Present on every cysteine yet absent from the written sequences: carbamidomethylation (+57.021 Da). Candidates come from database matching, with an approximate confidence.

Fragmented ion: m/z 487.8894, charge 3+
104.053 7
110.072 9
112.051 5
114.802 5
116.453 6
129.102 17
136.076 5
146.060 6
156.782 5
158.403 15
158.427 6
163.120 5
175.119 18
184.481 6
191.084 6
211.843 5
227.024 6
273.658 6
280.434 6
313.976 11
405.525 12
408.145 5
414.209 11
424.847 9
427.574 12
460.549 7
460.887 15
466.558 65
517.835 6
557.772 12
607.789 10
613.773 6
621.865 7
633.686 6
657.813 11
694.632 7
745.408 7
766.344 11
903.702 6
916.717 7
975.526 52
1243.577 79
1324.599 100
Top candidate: M[+15.9949]AENQYYGTGRR
P(correct): 90%
Modified residues: oxidation on M1; Calculated mass: 1460.6467 Da; Mass error: -0.2 ppm; Matched intensity: 34%; Protein: Small ribosomal subunit protein uS9 (rpsI, P0A7X5); Protein's organism: Escherichia coli; Neutral mass: 1460.646 Da; Order not shown by the fragments: N4-Y7, G8-R11
Ions assigned: 104.053 imm(M); 136.076 imm(Y); 175.119 y1; 191.084 a2; 273.658 y5(2+); 466.558 precursor-64(3+); 557.772 y9(2+); 657.813 y11(2+); 1243.577 y10

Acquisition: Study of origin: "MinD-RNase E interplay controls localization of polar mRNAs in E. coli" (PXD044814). Origin (species): Escherichia coli. Conditions of this sample: strain: chi1488 (minicell-producing); material: minicells (cell poles); extract: anti-GFP pull-down of MS2-GFP-bound RNA, on-bead tryptic digest. Protease: trypsin. Measured on Q Exactive Plus. Where isotope peaks gave a fragment's charge, it was converted to its singly charged m/z.